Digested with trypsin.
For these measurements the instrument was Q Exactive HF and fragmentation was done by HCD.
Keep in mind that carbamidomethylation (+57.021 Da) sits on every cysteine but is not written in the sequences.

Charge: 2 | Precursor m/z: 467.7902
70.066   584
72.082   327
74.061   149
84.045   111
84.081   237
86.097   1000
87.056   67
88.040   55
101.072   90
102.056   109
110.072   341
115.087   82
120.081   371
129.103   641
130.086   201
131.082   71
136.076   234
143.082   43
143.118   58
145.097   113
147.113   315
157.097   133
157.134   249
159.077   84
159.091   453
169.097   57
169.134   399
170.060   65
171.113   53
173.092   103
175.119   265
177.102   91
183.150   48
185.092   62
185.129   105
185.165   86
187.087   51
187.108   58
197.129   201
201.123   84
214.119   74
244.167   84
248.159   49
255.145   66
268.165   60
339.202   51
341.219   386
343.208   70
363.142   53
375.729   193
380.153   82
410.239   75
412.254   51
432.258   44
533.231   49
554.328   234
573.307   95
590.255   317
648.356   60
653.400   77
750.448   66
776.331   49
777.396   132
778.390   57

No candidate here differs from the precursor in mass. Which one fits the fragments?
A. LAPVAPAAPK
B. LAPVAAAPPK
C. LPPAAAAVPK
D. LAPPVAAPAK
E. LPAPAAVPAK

The peptide is LAPVAAAPPK (B).

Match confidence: 99%
Interpreted peaks: imm P at 70.066, imm V at 72.082, imm K-NH3 at 84.081, imm L/I at 86.097, y1-H2O at 129.103, y1-NH3 at 130.086, y1 at 147.113, a2 at 157.134, b2 at 185.129, int(AAA) at 214.119, y2 at 244.167, int(APV) at 268.165, int(APVA) at 339.202, y3 at 341.219, y8²⁺ at 375.729, int(PVAAA) at 410.239, y4 at 412.254, y6 at 554.328, y7 at 653.400, y8 at 750.448